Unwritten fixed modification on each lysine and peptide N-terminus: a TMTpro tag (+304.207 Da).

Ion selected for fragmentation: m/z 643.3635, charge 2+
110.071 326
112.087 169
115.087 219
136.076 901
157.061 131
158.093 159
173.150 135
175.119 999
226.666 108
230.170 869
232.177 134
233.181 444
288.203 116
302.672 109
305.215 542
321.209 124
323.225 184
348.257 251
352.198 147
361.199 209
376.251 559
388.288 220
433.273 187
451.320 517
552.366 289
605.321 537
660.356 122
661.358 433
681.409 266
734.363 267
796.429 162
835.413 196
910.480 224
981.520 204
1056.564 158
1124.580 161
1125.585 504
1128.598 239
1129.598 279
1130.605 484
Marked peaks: 305.215 cleaved tag; 348.257 a1+; 376.251 b1+; 433.273 b2+; 451.320 y1+; 552.366 y2+; 605.321 b4+; 681.409 y3+; 734.363 b5+; 835.413 b6+; 910.480 y6+
Top candidate: AGGDETK, 99%
Elemental formula: C42[13C]14H94N10[15N]4O19
Theoretical neutral mass: 1284.7171 Da
Mass error: -3.6 ppm
Matched intensity: 31%
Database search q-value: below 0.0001
Protein match: Na(+)/H(+) exchange regulatory cofactor NHE-RF1 (NHERF1, O14745)
Residues: 221-227
Protein's organism: Homo sapiens
Measured neutral mass: 1284.712 Da

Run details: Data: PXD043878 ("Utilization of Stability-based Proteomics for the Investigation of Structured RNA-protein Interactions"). The sample originates from Homo sapiens. Sample conditions: strain: LNCaP; material: nuclear lysate. Proteins were proteolysed with trypsin. Acquisition: HCD on Orbitrap Exploris 480.